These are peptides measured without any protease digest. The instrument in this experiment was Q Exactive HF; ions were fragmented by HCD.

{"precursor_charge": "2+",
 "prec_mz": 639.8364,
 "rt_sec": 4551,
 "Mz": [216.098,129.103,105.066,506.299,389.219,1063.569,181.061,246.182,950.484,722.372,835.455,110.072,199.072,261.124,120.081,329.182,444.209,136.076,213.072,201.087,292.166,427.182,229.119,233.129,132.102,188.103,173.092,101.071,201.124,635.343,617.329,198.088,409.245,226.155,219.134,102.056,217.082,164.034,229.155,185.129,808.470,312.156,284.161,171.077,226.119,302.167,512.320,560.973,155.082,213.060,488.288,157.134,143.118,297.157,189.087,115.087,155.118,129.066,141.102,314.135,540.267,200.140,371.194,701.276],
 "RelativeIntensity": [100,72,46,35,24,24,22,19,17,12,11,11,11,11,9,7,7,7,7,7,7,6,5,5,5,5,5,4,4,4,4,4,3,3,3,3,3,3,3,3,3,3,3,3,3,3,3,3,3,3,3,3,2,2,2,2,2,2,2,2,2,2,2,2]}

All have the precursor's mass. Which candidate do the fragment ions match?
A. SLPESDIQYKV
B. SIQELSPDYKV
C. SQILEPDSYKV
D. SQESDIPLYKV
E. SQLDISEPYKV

Answer: E

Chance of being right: 99%
Peak labels: 101.071 imm(Q) | 102.056 imm(E) | 136.076 imm(Y) | 188.103 a2 | 189.087 int SE-CO | 198.088 b2-H2O | 199.072 b2-NH3 | 201.124 int IS | 216.098 b2 | 217.082 int SE | 229.119 int LD | 229.155 y2-NH3 | 233.129 int PY-CO | 246.182 y2 | 261.124 int PY | 292.166 int YK | 312.156 b3-NH3 | 314.135 int SEP | 329.182 b3 | 389.219 int PYK | 409.245 y3 | 427.182 b4-NH3 | 444.209 b4 | 488.288 y4-H2O | 506.299 y4 | 540.267 b5-NH3 | 617.329 y5-H2O | 635.343 y5 | 722.372 y6 | 835.455 y7 | 950.484 y8 | 1063.569 y9